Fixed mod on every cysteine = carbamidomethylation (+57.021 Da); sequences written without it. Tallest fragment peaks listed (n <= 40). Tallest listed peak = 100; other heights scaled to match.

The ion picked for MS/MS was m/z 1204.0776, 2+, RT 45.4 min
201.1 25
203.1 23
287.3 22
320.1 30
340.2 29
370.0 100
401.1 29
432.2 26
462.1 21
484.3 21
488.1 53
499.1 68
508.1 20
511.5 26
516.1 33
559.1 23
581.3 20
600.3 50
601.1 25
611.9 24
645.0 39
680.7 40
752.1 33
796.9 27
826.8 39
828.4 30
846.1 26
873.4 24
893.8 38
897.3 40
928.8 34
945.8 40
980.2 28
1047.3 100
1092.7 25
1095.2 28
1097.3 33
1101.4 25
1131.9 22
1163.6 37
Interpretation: [Acetyl]-MLTETPMASENIMDELASLIR
How sure: fairly high, 90%
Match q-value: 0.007
From protein: Abelson interacting protein, isoform D (Abi, A0A0B4K774)
Protein positions: 1-21
Protein's organism: Drosophila melanogaster
Observed mass: 2406.141 Da
Peak annotations: 370.0 (b3-H2O) | 1047.3 (y9) | 499.1 (b4-H2O) | 488.1 (y4) | 945.8 (y17²⁺) | 401.1 (y3) | 846.1 (b7) | 559.1 (y5)

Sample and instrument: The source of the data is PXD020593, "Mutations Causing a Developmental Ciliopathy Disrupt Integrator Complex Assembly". Species in the dataset: Drosophila melanogaster and Homo sapiens. Experimental condition: strain: S2. Protein cleavage by trypsin. The spectra were recorded on Orbitrap Fusion. Low-resolution MS/MS; allow 0.5 m/z on fragment masses.